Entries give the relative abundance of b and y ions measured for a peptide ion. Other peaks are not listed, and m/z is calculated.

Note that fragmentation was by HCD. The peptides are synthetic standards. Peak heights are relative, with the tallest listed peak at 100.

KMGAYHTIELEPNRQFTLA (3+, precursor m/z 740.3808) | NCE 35
203.1390 , 51.39 (y2+)
260.1427 , 10.17 (b2+)
276.1360 , 2.40 (b5++)
304.1867 , 2.74 (y3+)
344.6654 , 38.18 (b6++)
368.2110 , 13.17 (y6++)
388.2013 , 4.94 (b4+)
395.1892 , 67.07 (b7++)
451.2551 , 1.71 (y4+)
451.7313 , 16.57 (b8++)
473.7589 , 9.30 (y8++)
516.2526 , 86.79 (b9++)
551.2646 , 19.84 (b5+)
572.7946 , 23.09 (b10++)
637.3159 , 15.95 (b11++)
688.3235 , 25.07 (b6+)
735.4148 , 4.54 (y6+)
789.3712 , 16.59 (b7+)
820.9143 , 7.73 (b14++)
849.4577 , 7.93 (y7+)
884.9436 , 8.53 (b15++)
902.4553 , 10.16 (b8+)
946.5105 , 100.00 (y8+)
958.4778 , 13.68 (b16++)
980.4998 , 3.46 (y17++)
1009.0016 , 12.58 (b17++)
1031.4979 , 14.35 (b9+)
1075.5531 , 19.16 (y9+)
1144.5819 , 7.81 (b10+)
1188.6372 , 10.66 (y10+)
1273.6245 , 7.08 (b11+)
1317.6797 , 8.92 (y11+)

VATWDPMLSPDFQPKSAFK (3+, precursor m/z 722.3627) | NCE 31
147.1128 , 11.07 (y1+)
171.1128 , 43.26 (b2+)
272.1605 , 26.76 (b3+)
294.1812 , 9.88 (y2+)
339.2027 , 2.16 (y6++)
365.2183 , 4.82 (y3+)
452.2504 , 11.29 (y4+)
476.7662 , 5.54 (y8++)
573.2667 , 9.64 (b5+)
580.3453 , 2.04 (y5+)
582.8060 , 33.47 (y10++)
626.3220 , 29.66 (y11++)
677.3981 , 53.22 (y6+)
682.8641 , 13.64 (y12++)
748.3843 , 9.84 (y13++)
796.9107 , 100.00 (y14++)
801.3600 , 1.99 (b7+)
805.4567 , 5.04 (y7+)
854.4242 , 22.56 (y15++)
947.4638 , 3.78 (y16++)
952.5251 , 16.19 (y8+)
997.9877 , 4.41 (y17++)
1033.5062 , 1.94 (y18++)
1067.5520 , 8.03 (y9+)
1164.6047 , 77.93 (y10+)
1251.6368 , 49.32 (y11+)
1364.7208 , 18.73 (y12+)
1495.7614 , 3.45 (y13+)
1592.8141 , 3.33 (y14+)

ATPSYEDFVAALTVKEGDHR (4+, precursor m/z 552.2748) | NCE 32
173.0921 , 27.08 (b2+)
175.1190 , 10.60 (y1+)
312.1779 , 97.85 (y2+)
352.1928 , 3.32 (y9+++)
371.1855 , 5.49 (y6++)
399.5509 , 3.91 (y11+++)
420.7198 , 6.65 (y7++)
471.2436 , 22.03 (y8++)
484.2263 , 10.75 (y4+)
527.7856 , 28.54 (y9++)
563.3042 , 35.82 (y10++)
598.8228 , 100.00 (y11++)
613.2689 , 16.82 (y5+)
648.3569 , 27.37 (y12++)
678.6691 , 18.04 (y18+++)
721.8912 , 6.04 (y13++)
741.3638 , 22.73 (y6+)
779.4046 , 8.90 (y14++)
840.4323 , 10.89 (y7+)
843.9259 , 5.66 (y15++)
911.3781 , 5.59 (b8+)
925.4576 , 8.23 (y16++)
941.4799 , 15.38 (y8+)
968.9736 , 7.49 (y17++)
1054.5640 , 4.40 (y9+)
1125.6011 , 4.08 (y10+)
1196.6382 , 3.81 (y11+)

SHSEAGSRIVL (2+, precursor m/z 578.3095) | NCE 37
225.0982 , 99.71 (b2+)
231.1703 , 0.99 (y2+)
312.1302 , 12.02 (b3+)
406.6859 , 5.50 (b8++)
441.1729 , 3.21 (b4+)
463.2279 , 2.11 (b9++)
512.2100 , 1.29 (b5+)
512.7621 , 2.95 (b10++)
534.7935 , 9.25 (y10++)
587.3875 , 1.73 (y5+)
644.4090 , 10.97 (y6+)
715.4461 , 25.95 (y7+)
844.4887 , 29.81 (y8+)
931.5208 , 100.00 (y9+)

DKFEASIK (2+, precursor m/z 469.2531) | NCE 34
147.1128 , 33.64 (y1+)
244.1292 , 17.40 (b2+)
260.1969 , 12.40 (y2+)
347.2289 , 12.56 (y3+)
391.1976 , 9.87 (b3+)
411.7396 , 22.62 (y7++)
418.2660 , 23.28 (y4+)
547.3086 , 30.66 (y5+)
591.2773 , 3.77 (b5+)
678.3093 , 5.67 (b6+)
694.3770 , 100.00 (y6+)
791.3934 , 1.45 (b7+)

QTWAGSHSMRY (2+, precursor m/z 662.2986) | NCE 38
182.0812 , 38.26 (y1+)
230.1135 , 18.63 (b2+)
338.1823 , 6.24 (y2+)
347.1605 , 9.95 (y5++)
419.1872 , 13.73 (y7++)
454.7058 , 14.72 (y8++)
469.2228 , 19.46 (y3+)
556.2548 , 40.80 (y4+)
693.3137 , 31.57 (y5+)
780.3458 , 23.97 (y6+)
837.3672 , 94.43 (y7+)
908.4043 , 100.00 (y8+)
1094.4836 , 51.12 (y9+)
1195.5312 , 9.03 (y10+)

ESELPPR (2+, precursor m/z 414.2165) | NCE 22
175.1190 , 7.50 (y1+)
217.0819 , 4.61 (b2+)
272.1717 , 5.15 (y2+)
346.1245 , 4.77 (b3+)
369.2245 , 100.00 (y3+)
482.3085 , 11.49 (y4+)
611.3511 , 11.72 (y5+)

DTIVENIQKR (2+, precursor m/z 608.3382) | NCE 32
175.1190 , 18.70 (y1+)
217.0819 , 40.67 (b2+)
303.2139 , 8.34 (y2+)
329.7034 , 4.21 (y5++)
330.1660 , 35.38 (b3+)
394.2247 , 9.61 (y6++)
429.2344 , 10.12 (b4+)
431.2725 , 17.10 (y3+)
443.7589 , 40.99 (y7++)
500.3009 , 28.00 (y8++)
544.3566 , 12.29 (y4+)
550.8248 , 9.17 (y9++)
558.2770 , 2.49 (b5+)
658.3995 , 43.95 (y5+)
672.3199 , 1.00 (b6+)
785.4039 , 1.25 (b7+)
787.4421 , 100.00 (y6+)
886.5105 , 96.39 (y7+)
999.5945 , 17.10 (y8+)
1100.6422 , 0.16 (y9+)

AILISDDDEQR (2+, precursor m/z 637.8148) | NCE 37
175.1190 , 15.41 (y1+)
185.1284 , 70.85 (b2+)
298.2125 , 27.91 (b3+)
303.1775 , 17.25 (y2+)
432.2201 , 24.79 (y3+)
547.2471 , 22.92 (y4+)
662.2740 , 28.88 (y5+)
777.3010 , 14.61 (y6+)
864.3330 , 100.00 (y7+)
977.4171 , 45.17 (y8+)
1090.5011 , 26.42 (y9+)
1100.5106 , 0.76 (b10+)

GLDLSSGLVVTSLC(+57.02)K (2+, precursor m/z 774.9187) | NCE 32
147.1128 , 4.75 (y1+)
171.1128 , 33.45 (b2+)
286.1397 , 100.00 (b3+)
307.1435 , 31.20 (y2+)
399.2238 , 8.71 (b4+)
420.2275 , 12.18 (y3+)
460.2677 , 1.13 (y8++)
486.2558 , 7.68 (b5+)
507.2596 , 30.49 (y4+)
573.2878 , 4.84 (b6+)
608.3073 , 46.17 (y5+)
630.3093 , 4.75 (b7+)
707.3756 , 47.90 (y6+)
743.3934 , 3.13 (b8+)
806.4440 , 35.57 (y7+)
842.4618 , 2.83 (b9+)
919.5281 , 10.82 (y8+)
941.5302 , 0.80 (b10+)
976.5496 , 34.64 (y9+)
1063.5817 , 45.12 (y10+)
1150.6136 , 59.62 (y11+)
1263.6978 , 6.92 (y12+)
1378.7246 , 7.67 (y13+)

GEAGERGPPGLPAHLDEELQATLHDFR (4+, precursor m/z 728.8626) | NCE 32
175.1190 , 9.67 (y1+)
187.0713 , 16.97 (b2+)
219.1108 , 1.16 (y3++)
258.1085 , 5.27 (b3+)
287.6403 , 23.21 (y4++)
322.1874 , 100.00 (y2+)
329.1512 , 1.52 (b7++)
344.1823 , 11.96 (y5++)
377.6776 , 4.71 (b8++)
394.7061 , 13.33 (y6++)
430.2247 , 13.17 (y7++)
437.2143 , 20.96 (y3+)
454.7147 , 5.82 (b10++)
494.2540 , 7.11 (y8++)
511.2567 , 15.64 (b11++)
550.7960 , 7.08 (y9++)
559.7831 , 6.27 (b12++)
574.2732 , 54.88 (y4+)
575.2848 , 39.65 (y14+++)
595.3016 , 3.46 (b13++)
598.9638 , 3.54 (y15+++)
600.2736 , 5.08 (b6+)
604.9552 , 3.31 (b18+++)
615.3173 , 1.98 (y10++)
631.3148 , 50.10 (y16+++)
642.6499 , 2.85 (b19+++)
657.2951 , 7.54 (b7+)
663.8311 , 20.83 (b14++)
669.0095 , 2.81 (y17+++)
679.8386 , 3.32 (y11++)
685.3361 , 6.05 (b20+++)
687.3573 , 30.52 (y5+)
720.3675 , 20.35 (y19+++)
720.3731 , 20.35 (b15++)
737.3521 , 17.85 (y12++)
742.6977 , 2.63 (b22+++)
777.8866 , 10.13 (b16++)
788.4050 , 36.21 (y6+)
793.8941 , 18.27 (y13++)
842.4079 , 11.73 (b17++)
859.4421 , 43.73 (y7+)
862.4235 , 15.33 (y14++)
864.4210 , 18.07 (b25+++)
885.7806 , 2.56 (y24+++)
897.9421 , 7.31 (y15++)
906.9292 , 52.49 (b18++)
908.4221 , 26.34 (b10+)
946.4685 , 28.78 (y16++)
963.4713 , 27.42 (b19++)
987.5007 , 14.31 (y8+)
1021.5061 , 50.54 (b11+)
1027.5005 , 13.12 (b20++)
1063.0190 , 7.75 (b21++)
1100.5847 , 4.59 (y9+)
1113.5430 , 4.97 (b22++)
1189.5961 , 15.80 (b13+)
1229.6273 , 2.32 (y10+)
1473.6969 , 3.44 (y12+)
1586.7809 , 2.25 (y13+)

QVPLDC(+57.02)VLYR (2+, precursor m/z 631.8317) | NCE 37
175.1190 , 15.23 (y1+)
228.1343 , 9.63 (b2+)
325.1870 , 0.63 (b3+)
338.1823 , 7.06 (y2+)
451.2664 , 8.68 (y3+)
518.2682 , 9.61 (y8++)
550.3348 , 6.81 (y4+)
710.3654 , 43.02 (y5+)
825.3923 , 45.17 (y6+)
938.4764 , 29.59 (y7+)
1035.5292 , 100.00 (y8+)
1134.5975 , 0.91 (y9+)